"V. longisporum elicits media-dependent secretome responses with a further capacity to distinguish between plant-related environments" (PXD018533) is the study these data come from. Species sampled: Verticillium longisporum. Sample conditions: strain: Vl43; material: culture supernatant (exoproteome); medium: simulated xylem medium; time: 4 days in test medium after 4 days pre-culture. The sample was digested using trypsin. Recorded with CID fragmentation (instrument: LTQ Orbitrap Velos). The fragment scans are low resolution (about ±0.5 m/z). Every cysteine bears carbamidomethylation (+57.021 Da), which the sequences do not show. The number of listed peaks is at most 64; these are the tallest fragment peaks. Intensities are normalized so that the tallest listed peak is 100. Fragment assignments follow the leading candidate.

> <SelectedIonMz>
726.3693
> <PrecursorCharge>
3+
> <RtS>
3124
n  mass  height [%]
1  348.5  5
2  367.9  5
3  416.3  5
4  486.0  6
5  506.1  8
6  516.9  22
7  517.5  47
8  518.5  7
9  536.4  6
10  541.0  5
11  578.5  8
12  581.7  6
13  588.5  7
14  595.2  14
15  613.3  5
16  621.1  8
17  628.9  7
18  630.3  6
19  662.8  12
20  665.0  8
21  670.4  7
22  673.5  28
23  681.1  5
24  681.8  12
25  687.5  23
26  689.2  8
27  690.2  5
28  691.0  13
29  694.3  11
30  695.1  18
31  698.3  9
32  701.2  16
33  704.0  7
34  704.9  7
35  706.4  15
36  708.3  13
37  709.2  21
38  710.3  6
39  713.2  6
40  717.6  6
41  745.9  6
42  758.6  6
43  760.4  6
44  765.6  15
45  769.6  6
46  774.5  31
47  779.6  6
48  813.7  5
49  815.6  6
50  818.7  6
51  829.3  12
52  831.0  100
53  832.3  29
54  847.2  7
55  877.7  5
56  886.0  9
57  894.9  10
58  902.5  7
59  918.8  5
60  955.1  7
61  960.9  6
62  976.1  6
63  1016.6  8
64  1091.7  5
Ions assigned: 517.5: y4+; 687.5: y6+; 902.5: y9+; 673.5: y13++; 832.3: b9+; 681.8: b14++; 745.9: b16++; 774.5: b17++; 831.0: b18++; 670.4: y6-NH3+; 701.2: b8-H2O+ or b15-H2O++; 765.6: y15++ or b17-H2O++; 518.5: y4+ M+1
Proposed sequence: GAGFSDIAITNEVSGAGLPLCK (high)
Mods: only the fixed ones; Elemental formula: C94H153N25O32S; Mass error: +1.2 ppm; Cleavages seen: 6 of 21; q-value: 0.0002; Protein match: DUF7492 domain-containing protein (BN1723_002181, A0A0G4KZ25); Protein positions: 56-77; Species: Verticillium longisporum; Order taken from the database: G1-I9, T10-V13, G15-A16, P19-K22